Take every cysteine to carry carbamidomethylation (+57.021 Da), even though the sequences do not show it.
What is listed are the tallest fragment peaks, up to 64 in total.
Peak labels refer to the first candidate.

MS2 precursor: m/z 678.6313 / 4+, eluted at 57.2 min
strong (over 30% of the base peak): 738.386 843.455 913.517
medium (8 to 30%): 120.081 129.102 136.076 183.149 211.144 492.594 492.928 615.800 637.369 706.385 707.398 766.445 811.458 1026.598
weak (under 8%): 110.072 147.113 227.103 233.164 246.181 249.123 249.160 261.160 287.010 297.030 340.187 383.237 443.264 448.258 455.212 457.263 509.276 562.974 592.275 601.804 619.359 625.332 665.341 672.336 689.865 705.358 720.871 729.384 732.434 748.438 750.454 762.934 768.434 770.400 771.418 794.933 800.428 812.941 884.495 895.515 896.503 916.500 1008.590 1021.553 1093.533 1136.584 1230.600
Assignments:
y1 +K 147.113
y2 +V 246.181
y3 +H 383.237
y6 +M[Oxidation]QL 771.418
y7 +I 884.495
y8 +H 1021.553
y9 +D 1136.584
y10(2+) +I 625.332
y11(2+) +E 689.865
y12(2+) +P 738.386
y12(3+) 492.594
y13(2+) +L 794.933
y14(2+) +P 843.455
b6 766.445
b7 +F 913.517
b7(2+) 457.263
b8 +L 1026.598
y1-H2O 129.102
y12-CH4SO(2+) 706.385
y12-H2O(2+) 729.384
y13-CH4SO(2+) 762.934
y14-CH4SO(2+) 811.458
b6-H2O 748.438
b7-H2O 895.515
b7-NH3 896.503
b7-H2O(2+) 448.258
b8-H2O 1008.590
a2 249.160
int(LP-CO) 183.149
int(LP) 211.144
int(PE) 227.103
int(LF-CO) 233.164
int(FT) 249.123
int(LF) 261.160
int(LPE) 340.187
int(PEID) 455.212
int(LFTF) 509.276
int(PEIDH) 592.275
int(PEIDHI) 705.358
imm(H) 110.072
imm(F) 120.081
imm(Y) 136.076
y12(3+) 13C 492.928
Proposed peptide: YLKLFTFLPLPEIDHIM[Oxidation]QLHVK
Posterior probability: 99%
Chemical formula: C131H203N29O31S; Calculated monoisotopic mass: 2710.4921 Da; Error: +1.5 ppm; Backbone bonds with an ion: 14 of 21; Source protein: Tyrosine--tRNA ligase, mitochondrial (YARS2, Q9Y2Z4); Order not shown by the fragments: Y1-T6, M17-L19

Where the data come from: The specimen is from Homo sapiens. Digestion enzyme: trypsin. Note that fragmentation was by HCD.